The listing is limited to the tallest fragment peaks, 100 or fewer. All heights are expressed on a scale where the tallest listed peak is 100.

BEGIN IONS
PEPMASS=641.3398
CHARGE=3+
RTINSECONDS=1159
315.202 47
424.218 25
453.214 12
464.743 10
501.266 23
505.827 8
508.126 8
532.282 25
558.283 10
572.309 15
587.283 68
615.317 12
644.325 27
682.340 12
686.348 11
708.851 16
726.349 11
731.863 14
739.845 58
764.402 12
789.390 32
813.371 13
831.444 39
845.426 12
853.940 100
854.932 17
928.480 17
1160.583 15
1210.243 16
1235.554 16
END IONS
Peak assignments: 464.743 b8++ | 682.340 b12++ | 739.845 b13++ | 789.390 b14++ | 831.444 y8 | 845.426 y15-NH3++ | 853.940 y15++ | 928.480 b8 | 1160.583 b10-H2O
Proposed sequence: SKQEREIGYSNADVVVK - good
Monoisotopic mass: 1920.9905 Da | Precursor error: +3.7 ppm | Bond coverage: 6 of 16 | Neutral mass: 1920.998 Da

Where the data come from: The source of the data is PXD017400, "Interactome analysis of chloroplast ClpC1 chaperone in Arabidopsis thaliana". Taxon: Arabidopsis thaliana. The sample: material: rosette leaf, StrepTactin affinity eluate. Digestion enzyme: trypsin. The spectra were recorded on Q Exactive.